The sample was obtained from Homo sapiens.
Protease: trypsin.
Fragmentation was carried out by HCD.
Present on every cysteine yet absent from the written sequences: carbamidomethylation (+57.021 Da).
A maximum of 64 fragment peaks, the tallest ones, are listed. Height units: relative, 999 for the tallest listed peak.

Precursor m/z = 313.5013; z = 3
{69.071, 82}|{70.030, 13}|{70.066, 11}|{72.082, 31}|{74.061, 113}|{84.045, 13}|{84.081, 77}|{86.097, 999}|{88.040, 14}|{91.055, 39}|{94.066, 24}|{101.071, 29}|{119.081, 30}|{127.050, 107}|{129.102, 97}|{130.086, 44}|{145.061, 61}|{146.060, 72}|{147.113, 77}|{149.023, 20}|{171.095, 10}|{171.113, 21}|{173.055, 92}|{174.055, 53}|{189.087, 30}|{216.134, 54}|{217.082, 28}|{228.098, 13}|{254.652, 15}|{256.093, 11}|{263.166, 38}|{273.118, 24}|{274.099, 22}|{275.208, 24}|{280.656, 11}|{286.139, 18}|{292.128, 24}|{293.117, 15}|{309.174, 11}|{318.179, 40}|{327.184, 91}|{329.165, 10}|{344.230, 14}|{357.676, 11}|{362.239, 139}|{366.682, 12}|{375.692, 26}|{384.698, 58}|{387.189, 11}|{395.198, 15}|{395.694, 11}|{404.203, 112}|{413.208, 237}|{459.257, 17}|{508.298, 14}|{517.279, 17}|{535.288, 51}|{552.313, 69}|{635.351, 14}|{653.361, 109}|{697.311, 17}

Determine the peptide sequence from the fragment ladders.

The precursor sits at m/z 313.5013 with charge 3+, so the neutral mass is 937.482 Da.

y-ion ladder, read starting at the C-terminus, from H2O plus a proton (19.018):
y1 147.113: +128.095 = K
y2 275.208: +128.095 = K
y3 362.239: +87.031 = S
y4 552.313: +190.074 = W(+3.99)
y5 653.361: +101.048 = T
Last y ion to whole peptide (MH+): 285.13 = a gap, perhaps E + R, or V + W

b series read N-terminus first; origin at a proton (1.007):
b2 171.113: +170.106 = a gap, perhaps A + V, or G + L/I
b3 286.139: +115.026 = D
b4 387.189: +101.050 = T

What the steps support is <170.106>DTW(kyn)SKK; they leave the rest open.

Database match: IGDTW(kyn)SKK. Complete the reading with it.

IG weighs 170.106, for the gap of 170.106.
The whole peptide comes to 937.487 Da, against 937.482 measured.

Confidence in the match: probable, 90%
Ion assignments:
  74.061 y1(2+)
  84.081 Imm-K-NH3
  86.097 Imm-L/I
  88.040 Imm-D
  129.102 y1-H2O
  130.086 y1-NH3
  145.061 int(GD-CO)
  147.113 y1
  171.113 b2
  173.055 int(GD)
  189.087 int(DT-CO)
  216.134 int(SK)
  217.082 int(DT)
  275.208 y2
  286.139 b3
  292.128 int(TW(kyn))
  318.179 y5-H2O(2+)
  327.184 y5(2+)
  344.230 y3-H2O
  362.239 y3
  375.692 y6-H2O(2+)
  384.698 y6(2+)
  387.189 b4
  404.203 y7-H2O(2+)
  413.208 y7(2+)
  535.288 y4-NH3
  552.313 y4
  635.351 y5-H2O
  653.361 y5